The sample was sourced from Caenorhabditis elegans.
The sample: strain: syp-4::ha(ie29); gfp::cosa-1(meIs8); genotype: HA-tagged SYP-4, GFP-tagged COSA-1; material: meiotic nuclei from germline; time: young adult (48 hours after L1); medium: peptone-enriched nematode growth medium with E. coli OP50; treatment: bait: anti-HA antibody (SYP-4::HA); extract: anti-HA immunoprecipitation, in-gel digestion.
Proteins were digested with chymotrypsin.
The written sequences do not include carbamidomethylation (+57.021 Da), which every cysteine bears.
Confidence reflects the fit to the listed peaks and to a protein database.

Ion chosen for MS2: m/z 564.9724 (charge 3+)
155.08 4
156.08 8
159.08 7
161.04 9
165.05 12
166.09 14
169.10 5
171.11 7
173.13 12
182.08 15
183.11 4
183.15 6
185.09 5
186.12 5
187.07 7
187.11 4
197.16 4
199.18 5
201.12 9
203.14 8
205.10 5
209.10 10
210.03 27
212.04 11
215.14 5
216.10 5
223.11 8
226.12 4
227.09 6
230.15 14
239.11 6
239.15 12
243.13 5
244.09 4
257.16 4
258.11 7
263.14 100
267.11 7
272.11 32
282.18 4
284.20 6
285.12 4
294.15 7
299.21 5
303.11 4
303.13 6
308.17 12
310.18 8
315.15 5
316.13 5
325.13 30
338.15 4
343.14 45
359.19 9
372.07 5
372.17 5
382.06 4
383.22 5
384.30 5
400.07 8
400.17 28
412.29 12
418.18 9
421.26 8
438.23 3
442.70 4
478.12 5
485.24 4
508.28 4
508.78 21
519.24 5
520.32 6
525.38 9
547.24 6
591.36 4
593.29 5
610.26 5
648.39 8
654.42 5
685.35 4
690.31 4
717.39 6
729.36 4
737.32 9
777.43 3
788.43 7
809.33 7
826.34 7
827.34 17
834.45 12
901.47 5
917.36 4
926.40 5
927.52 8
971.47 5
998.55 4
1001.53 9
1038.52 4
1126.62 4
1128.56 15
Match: AHVIVAGEGAAGNNTKAL 90%
Modifications: none
Chemical formula: C72H121N23O24
Theoretical neutral mass: 1691.8955 Da
Error: -0.1 ppm
Bonds covered: 11 of 17
Protein match: Peptidase M16 N-terminal domain-containing protein (ucr-2.2, Q22370)
Protein positions: 250-267
Neutral mass: 1691.895 Da
Interpreted peaks:
mz,ion
203.14,y2
717.39,y7
359.19,y7++
788.43,y8
209.10,b2
308.17,b3
421.26,b4
520.32,b5
591.36,b6
648.39,b7
777.43,b8
834.45,b9